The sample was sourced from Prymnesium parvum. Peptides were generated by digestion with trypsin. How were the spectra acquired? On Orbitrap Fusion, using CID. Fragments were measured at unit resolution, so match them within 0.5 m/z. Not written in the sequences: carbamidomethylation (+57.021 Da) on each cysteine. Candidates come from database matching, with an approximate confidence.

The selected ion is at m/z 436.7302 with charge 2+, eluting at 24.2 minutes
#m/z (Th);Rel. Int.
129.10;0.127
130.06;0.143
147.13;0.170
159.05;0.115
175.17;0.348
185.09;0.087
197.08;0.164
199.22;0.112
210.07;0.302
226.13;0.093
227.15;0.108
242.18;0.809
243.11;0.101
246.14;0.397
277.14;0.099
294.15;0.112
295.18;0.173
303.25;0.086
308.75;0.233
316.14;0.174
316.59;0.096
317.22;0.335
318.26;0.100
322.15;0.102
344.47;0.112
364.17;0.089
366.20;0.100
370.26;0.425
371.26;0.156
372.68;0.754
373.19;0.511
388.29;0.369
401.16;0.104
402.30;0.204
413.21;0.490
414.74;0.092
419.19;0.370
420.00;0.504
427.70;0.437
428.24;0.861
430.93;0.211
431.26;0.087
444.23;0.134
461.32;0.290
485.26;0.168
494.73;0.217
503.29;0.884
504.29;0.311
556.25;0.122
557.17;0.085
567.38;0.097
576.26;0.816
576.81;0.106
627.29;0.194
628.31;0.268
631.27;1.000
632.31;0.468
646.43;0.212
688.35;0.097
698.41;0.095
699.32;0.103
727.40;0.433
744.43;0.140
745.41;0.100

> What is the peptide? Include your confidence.
GALQDAAAR
Probability correct: 0.99
Alternative assignments: -

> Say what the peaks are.
129.10  b2
175.17  y1
242.18  b3
246.14  y2
316.14  y6 2+
317.22  y3
370.26  b4
372.68  y7 2+
388.29  y4
427.70  precursor-H2O 2+
485.26  b5
503.29  y5
504.29  y5 iso1
556.25  b6
627.29  b7
631.27  y6
632.31  y6 iso1
698.41  b8
744.43  y7

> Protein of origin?
SGNH hydrolase-type esterase domain-containing protein (AB1Y20_022000, A0AB34JF27), residues 252 to 260.